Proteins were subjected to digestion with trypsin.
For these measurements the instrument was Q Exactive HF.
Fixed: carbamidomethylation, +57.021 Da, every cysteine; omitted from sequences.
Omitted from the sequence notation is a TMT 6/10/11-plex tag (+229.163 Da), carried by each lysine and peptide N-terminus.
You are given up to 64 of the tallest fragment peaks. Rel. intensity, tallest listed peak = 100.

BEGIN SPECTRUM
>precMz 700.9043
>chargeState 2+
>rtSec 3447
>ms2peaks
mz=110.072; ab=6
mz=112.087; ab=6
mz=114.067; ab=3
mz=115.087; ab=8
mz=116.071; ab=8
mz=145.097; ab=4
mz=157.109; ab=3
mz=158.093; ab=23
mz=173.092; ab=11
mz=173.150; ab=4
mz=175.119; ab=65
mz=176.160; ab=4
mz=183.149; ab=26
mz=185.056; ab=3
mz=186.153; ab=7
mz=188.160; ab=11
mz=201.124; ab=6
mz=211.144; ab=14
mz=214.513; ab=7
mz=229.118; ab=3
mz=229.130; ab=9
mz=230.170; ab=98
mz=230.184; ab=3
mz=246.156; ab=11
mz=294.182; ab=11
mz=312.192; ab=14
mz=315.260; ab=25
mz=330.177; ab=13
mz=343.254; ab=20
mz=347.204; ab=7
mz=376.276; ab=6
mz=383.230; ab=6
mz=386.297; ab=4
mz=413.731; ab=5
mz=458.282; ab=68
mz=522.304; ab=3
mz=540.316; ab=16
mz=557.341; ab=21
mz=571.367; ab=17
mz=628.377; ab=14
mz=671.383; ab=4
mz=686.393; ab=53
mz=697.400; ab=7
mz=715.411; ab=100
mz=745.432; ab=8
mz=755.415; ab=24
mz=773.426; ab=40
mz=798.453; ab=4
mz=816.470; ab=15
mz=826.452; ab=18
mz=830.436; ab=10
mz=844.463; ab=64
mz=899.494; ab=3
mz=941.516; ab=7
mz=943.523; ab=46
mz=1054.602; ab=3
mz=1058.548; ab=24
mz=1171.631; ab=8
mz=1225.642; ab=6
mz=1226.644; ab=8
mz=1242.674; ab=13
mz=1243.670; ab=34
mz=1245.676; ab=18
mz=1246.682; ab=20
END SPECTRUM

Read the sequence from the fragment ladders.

The neutral mass calculated from the precursor m/z 700.9043 and charge 2+ is 1399.794 Da.

y series, C-terminal residue first, counted from water plus a proton (19.018):
y1 175.119: +156.101 = R
y2 246.156: +71.037 = A
y3 347.204: +101.048 = T
y5 557.341: +210.137 = a gap that could be L/I + P
y6 628.377: +71.036 = A
y7 715.411: +87.034 = S
y8 830.436: +115.025 = D
y9 943.523: +113.087 = L/I
y10 1058.548: +115.025 = D
Final y -> MH+: 342.25 = L/I with the terminal +229.16

Start at 1.007 (a proton) and follow the b series from the N-terminus:
b1 343.254: +342.247 = L/I with the terminal +229.16
b2 458.282: +115.028 = D
b3 571.367: +113.085 = L/I
b4 686.393: +115.026 = D
b5 773.426: +87.033 = S
b6 844.463: +71.037 = A
b7 941.516: +97.053 = P
b8 1054.602: +113.086 = L/I
(MH+ - H2O) less the final b ion: 328.19 = residues left unassigned

The matched peptide reads LDIDSAPITAR and has a calculated mass of 1399.787 Da. Note that the steps do not separate L from I.

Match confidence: almost certain
Peak identities:
112.09,R-NH3 immonium
145.10,internal TA-CO
157.11,y1-H2O
158.09,y1-NH3
173.09,internal TA
175.12,y1
183.15,internal PI-CO
201.12,internal DI-CO
211.14,internal PI
229.12,internal DI
229.13,y2-NH3
230.17,whole tag
246.16,y2
294.18,internal PIT-H2O
312.19,internal PIT
315.26,a1
330.18,y3-NH3
343.25,b1
347.20,y3
383.23,internal APIT
458.28,b2
540.32,y5-NH3
557.34,y5
571.37,b3
628.38,y6
686.39,b4
697.40,y7-H2O
715.41,y7
745.43,a5
755.42,b5-H2O
773.43,b5
816.47,a6
826.45,b6-H2O
830.44,y8
844.46,b6
941.52,b7
943.52,y9
1054.60,b8
1058.55,y10